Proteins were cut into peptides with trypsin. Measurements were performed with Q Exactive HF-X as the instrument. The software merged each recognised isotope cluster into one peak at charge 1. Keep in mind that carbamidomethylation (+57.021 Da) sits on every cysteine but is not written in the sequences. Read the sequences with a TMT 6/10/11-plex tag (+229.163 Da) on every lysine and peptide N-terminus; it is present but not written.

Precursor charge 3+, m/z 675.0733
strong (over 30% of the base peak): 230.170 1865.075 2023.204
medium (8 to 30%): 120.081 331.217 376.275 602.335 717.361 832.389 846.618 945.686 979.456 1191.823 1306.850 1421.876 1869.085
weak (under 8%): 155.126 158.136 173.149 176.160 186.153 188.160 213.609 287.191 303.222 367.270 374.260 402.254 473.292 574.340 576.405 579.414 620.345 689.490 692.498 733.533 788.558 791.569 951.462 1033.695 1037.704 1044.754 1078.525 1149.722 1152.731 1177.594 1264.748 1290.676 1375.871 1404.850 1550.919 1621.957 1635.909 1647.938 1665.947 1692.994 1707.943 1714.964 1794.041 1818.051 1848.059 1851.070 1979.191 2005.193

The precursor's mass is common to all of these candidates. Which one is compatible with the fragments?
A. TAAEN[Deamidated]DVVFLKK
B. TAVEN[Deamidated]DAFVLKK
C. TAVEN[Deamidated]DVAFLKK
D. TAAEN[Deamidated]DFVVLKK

D fits best. b and y ions that find a matching peak: 19 for A, 13 for B, 11 for C and 23 for D.

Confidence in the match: near certain
Identified fragments:
120.081 imm. F
230.170 cleaved tag
303.222 a1
331.217 b1
367.270 y2^2
374.260 a2
376.275 y1
402.254 b2
473.292 b3
574.340 a4
602.335 b4
717.361 b5
733.533 y2
832.389 b6
846.618 y3
945.686 y4
951.462 a7
979.456 b7
1044.754 y5
1078.525 b8
1177.594 b9
1191.823 y6
1290.676 b10
1306.850 y7
1404.850 y8-17
1421.876 y8
1550.919 y9
1621.957 y10
1647.938 b11
1692.994 y11
2023.204 p